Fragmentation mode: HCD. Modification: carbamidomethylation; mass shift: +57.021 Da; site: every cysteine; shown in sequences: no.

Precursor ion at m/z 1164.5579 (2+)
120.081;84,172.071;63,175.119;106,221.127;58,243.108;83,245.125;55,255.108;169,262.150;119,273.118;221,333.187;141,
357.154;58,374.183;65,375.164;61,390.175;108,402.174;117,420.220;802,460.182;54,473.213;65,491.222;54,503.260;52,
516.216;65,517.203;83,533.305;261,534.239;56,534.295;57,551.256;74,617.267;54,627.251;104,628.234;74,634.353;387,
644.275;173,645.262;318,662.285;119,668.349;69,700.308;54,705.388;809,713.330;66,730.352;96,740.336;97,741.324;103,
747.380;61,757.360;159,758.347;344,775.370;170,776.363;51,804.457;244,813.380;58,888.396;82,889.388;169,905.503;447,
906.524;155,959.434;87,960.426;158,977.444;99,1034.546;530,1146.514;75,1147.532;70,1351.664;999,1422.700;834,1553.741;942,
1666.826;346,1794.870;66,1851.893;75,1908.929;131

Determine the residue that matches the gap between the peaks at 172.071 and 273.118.
That is a gap of 101.047, so it matches threonine (T) (residue mass 101.048).

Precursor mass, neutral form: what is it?
The expression (m/z − 1.00728) × 2 evaluates to 2327.101 Da.

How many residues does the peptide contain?
The peptide is 22 residues long.

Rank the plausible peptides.
GNTFGGQIMAWMETVATISASR (firm, 99%)

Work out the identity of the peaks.
immonium F at 120.081, b2+ at 172.071, y1+ at 175.119, GGQ internal at 243.108, a3+ at 245.125, b3-H2O+ at 255.108, y2+ at 262.150, b3+ at 273.118, y3+ at 333.187, FGGQ internal at 390.175, b4-H2O+ at 402.174, y4+ at 420.220, b5-NH3+ at 460.182, b6-H2O+ at 516.216, b6-NH3+ at 517.203, y5+ at 533.305, y6+ at 634.353, b7-H2O+ at 644.275, b7-NH3+ at 645.262, b7+ at 662.285, y7+ at 705.388, a8+ at 747.380, b8-H2O+ at 757.360, b8-NH3+ at 758.347, b8+ at 775.370, y8+ at 804.457, b9-H2O+ at 888.396, b9-NH3+ at 889.388, y9+ at 905.503, b10-H2O+ at 959.434, b10-NH3+ at 960.426, b10+ at 977.444, y10+ at 1034.546, y12+ at 1351.664, y13+ at 1422.700, y14+ at 1553.741, y15+ at 1666.826, y16+ at 1794.870, y17+ at 1851.893